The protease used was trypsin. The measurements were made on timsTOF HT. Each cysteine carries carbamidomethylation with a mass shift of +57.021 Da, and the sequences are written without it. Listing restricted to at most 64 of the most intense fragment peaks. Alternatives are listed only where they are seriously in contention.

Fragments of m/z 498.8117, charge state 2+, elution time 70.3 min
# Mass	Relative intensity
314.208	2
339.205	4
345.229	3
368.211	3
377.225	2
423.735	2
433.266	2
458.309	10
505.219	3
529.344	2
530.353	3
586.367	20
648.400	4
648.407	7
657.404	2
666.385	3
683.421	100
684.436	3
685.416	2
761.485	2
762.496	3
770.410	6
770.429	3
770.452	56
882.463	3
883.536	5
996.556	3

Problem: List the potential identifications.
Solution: LLSPGALLGR [99%]

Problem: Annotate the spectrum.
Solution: y(7) = 683.421; y(8) = 770.452; y(6) = 586.367; y(4) = 458.309; y(9) = 883.536; PGAL internal = 339.205; y(3) = 345.229; y(9)-H2O++ = 433.266; y(5) = 529.344; b(3) = 314.208

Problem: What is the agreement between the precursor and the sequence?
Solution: The m/z calculates to 498.8137, so the error is -3.9 ppm.

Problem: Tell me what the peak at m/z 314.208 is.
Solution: m/z 314.208 is b(3): the first 3 residues (LLS), charge 1+.

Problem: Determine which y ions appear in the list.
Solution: y3, y4, y5, y6, y7, y8 and y9.

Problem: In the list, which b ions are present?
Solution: b3.